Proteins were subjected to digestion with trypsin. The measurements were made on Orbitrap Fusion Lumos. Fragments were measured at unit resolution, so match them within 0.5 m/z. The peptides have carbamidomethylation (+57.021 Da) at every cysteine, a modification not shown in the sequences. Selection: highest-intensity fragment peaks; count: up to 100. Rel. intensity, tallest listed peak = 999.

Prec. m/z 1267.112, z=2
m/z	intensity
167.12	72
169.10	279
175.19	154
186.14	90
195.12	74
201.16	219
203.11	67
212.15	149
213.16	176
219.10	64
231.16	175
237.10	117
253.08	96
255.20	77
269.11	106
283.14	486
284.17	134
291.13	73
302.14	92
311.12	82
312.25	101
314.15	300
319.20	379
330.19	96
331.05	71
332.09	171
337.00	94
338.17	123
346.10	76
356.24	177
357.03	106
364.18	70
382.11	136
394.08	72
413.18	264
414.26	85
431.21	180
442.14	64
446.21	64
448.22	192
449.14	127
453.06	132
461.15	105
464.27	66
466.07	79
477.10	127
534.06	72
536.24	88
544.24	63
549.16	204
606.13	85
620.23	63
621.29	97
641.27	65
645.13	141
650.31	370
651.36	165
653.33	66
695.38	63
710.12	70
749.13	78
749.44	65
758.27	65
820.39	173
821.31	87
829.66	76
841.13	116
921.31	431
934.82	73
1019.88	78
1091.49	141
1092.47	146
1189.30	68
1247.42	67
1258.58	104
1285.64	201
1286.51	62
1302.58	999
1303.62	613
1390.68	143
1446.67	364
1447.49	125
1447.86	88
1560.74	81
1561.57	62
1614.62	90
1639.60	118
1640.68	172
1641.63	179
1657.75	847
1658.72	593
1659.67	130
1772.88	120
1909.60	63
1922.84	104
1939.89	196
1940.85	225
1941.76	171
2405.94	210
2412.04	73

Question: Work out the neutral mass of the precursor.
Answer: Applying (m/z − 1.00728) × 2 yields 2532.209 Da.

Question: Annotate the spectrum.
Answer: y1 175.19; y3 319.20; y4 448.22; y5 549.16; y6 650.31; y7 749.44; y8 820.39; y9 921.31; y11 1091.49; y13 1302.58; y14^2 695.38; y15 1446.67; y16 1560.74; y17 1657.75; y17^2 829.66; y20 1939.89; b2 201.16; b3 330.19; b4 431.21; y13-NH3 1285.64; y17-NH3 1640.68; y20-NH3 1922.84; b3-H2O 312.25; b4-H2O 413.18; a3 or y3-NH3 302.14; b4-H2O M+1 414.26; y6 M+1 651.36; y8 M+1 821.31; y13-NH3 M+1 1286.51; y13 M+1 1303.62; y15 M+1 1447.49; y16 M+1 1561.57; y17-NH3 M+1 1641.63; y17 M+1 1658.72; y20 M+1 1940.85

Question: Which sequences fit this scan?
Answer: {"VTETYPANPNGSPNGITAVTTESGR": 0.99}

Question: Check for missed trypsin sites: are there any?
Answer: None present.

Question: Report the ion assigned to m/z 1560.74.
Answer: The peak at m/z 1560.74 is the ion y16, which here means the last 16 residues (NGSPNGITAVTTESGR), charge 1+.

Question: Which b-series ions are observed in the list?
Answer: b2, b3 and b4.